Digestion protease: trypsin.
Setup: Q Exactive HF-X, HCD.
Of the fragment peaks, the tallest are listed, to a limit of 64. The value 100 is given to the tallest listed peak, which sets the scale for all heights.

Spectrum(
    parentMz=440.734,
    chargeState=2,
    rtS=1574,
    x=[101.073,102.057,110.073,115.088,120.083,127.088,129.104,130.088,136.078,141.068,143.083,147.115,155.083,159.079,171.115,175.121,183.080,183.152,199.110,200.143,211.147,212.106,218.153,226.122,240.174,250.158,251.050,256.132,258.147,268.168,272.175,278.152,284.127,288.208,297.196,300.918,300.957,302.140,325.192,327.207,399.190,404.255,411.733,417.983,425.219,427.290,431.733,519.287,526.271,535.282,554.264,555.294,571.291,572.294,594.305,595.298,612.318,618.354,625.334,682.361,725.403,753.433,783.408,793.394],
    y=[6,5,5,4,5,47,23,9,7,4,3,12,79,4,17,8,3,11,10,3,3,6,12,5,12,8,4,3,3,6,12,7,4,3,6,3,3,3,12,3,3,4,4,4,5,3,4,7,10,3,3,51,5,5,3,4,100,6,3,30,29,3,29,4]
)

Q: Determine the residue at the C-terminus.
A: Arginine, i.e. R.

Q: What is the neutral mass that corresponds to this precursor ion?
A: Neutral mass: 879.453 Da; formula: (m/z − 1.00728) × 2.

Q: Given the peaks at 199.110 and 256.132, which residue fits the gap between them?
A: That is a gap of 57.022, so it matches glycine (G) (residue mass 57.021).

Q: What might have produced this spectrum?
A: PTGVTYSR
Conf.: 0.99

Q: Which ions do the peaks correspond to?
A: 136.078 imm Y, 171.115 a2, 175.121 y1, 199.110 b2, 256.132 b3, 425.219 y3, 431.733 precursor-H2O++, 526.271 y4, 625.334 y5, 682.361 y6, 783.408 y7

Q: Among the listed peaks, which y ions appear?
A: y1, y3, y4, y5, y6 and y7.